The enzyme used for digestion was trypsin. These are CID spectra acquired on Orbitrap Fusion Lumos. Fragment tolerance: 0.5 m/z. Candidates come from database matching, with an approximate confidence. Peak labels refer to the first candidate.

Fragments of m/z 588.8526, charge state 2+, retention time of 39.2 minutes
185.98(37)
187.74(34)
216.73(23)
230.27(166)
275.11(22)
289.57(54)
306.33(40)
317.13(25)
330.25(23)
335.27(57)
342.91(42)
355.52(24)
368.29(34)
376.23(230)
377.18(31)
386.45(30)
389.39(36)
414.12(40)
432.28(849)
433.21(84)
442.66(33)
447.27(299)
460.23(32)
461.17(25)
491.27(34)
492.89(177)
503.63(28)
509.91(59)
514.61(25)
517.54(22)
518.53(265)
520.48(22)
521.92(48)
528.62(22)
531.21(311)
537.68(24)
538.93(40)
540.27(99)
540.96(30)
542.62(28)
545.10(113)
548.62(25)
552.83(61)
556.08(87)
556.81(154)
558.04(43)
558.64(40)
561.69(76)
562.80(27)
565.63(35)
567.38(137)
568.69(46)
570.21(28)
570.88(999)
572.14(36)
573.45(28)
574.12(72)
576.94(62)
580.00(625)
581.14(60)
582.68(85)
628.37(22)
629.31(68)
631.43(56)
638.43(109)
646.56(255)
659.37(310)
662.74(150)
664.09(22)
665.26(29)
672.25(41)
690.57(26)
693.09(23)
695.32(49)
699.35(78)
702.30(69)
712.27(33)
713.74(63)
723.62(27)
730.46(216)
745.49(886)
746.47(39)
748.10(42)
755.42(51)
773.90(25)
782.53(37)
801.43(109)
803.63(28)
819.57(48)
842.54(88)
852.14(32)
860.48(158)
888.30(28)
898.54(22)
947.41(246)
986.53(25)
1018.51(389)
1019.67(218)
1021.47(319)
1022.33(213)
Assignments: 376.23 (y1) | 447.27 (y2) | 518.53 (y3) | 646.56 (y4) | 745.49 (y5) | 860.48 (y6) | 317.13 (b1) | 432.28 (b2) | 531.21 (b3) | 659.37 (b4) | 730.46 (b5) | 801.43 (b6) | 842.54 (y6-H2O) | 580.00 (prec-H2O++) | 377.18 (y1 isotope) | 433.21 (b2 isotope) | 746.47 (y5 isotope)
Assignment: [TMT6plex]-SDVQAAK[TMT6plex] (99%)
PTMs: a TMT 6/10/11-plex tag on the N-terminus and a TMT 6/10/11-plex tag on K7
Molecular formula: C45[13C]8H91N11[15N]2O16
Explained intensity: 43%
Backbone bonds with an ion: 6 of 6
Neutral mass: 1175.691 Da
Order not shown by the fragments: none